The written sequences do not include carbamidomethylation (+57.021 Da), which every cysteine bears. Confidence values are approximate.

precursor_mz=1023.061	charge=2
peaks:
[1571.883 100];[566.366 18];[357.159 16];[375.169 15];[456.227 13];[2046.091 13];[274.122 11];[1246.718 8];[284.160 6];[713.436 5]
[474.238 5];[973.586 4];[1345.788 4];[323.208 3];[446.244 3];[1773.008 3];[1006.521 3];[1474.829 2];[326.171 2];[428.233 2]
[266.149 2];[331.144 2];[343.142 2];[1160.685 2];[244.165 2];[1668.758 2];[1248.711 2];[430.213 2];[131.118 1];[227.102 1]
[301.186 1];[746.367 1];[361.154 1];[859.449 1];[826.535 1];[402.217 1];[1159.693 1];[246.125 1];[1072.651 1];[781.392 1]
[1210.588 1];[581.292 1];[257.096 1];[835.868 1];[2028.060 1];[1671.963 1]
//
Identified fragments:
ion	m/z
y2	244.165
y5	566.366
y6	713.436
y8	973.586
y9	1072.651
y10	1159.693
y11	1246.718
y12	1345.788
y13	1474.829
y14	1571.883
b2	274.122
b3	375.169
b4	474.238
b3-H2O	357.159
b4-H2O	456.227
b7-H2O	781.392
a2	246.125
a4	446.244
internal PE	227.102
internal PPK	323.208
internal VPE	326.171
internal CTV-H2O	343.142
internal CTV	361.154
Best candidate: ICTVPEVSSVFIFPPKPK, 99%
PTMs: only the fixed ones
Molecular formula: C97H153N21O25S
Calculated mass: 2044.1067 Da
Bonds covered: 12 of 17
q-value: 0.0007
Neutral mass: 2044.107 Da
Peptide ends: one end was not made by the enzyme
Order not shown by the fragments: I1-C2, F11-I12, P14-K16, P17-K18

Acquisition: The sample was obtained from Homo sapiens. Conditions of this sample: material: cell lysate immunoprecipitate; genotype: USP20-Flag overexpression; treatment: control IgG pull-down. Proteins were proteolysed with trypsin. Which instrument? Orbitrap Exploris 480. Peaks come from MaxQuant's processed lists, in which most multiply charged fragments are given as 1+.